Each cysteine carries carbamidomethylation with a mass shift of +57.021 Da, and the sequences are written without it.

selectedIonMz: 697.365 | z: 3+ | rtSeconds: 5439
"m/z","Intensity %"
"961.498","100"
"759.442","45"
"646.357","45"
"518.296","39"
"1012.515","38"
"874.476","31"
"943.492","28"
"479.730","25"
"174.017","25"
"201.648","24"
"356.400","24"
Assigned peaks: 518.296 -> y4, 646.357 -> y5, 759.442 -> y6, 874.476 -> y7, 943.492 -> b9, 961.498 -> y8, 1012.515 -> b10-H2O
Suggested sequence: VPVYGVQAESVSDIQETIR (90%)
Mods: none; Formula: C91H148N24O32; Explained intensity: 77%; Cleavages seen: 6 of 18; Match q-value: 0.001; Species: Hypsibius exemplaris; Order not fixed by the main ion series: V1-E9, S10-V11, E16-R19

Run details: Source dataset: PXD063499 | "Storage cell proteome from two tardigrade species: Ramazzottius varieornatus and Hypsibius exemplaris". Species in the dataset: Ramazzottius varieornatus and Hypsibius exemplaris. Sample details: material: storage cells; treatment: starved 48 h. Peptides were produced with trypsin as the protease. Note that the data were acquired on Orbitrap Exploris 480 with HCD fragmentation.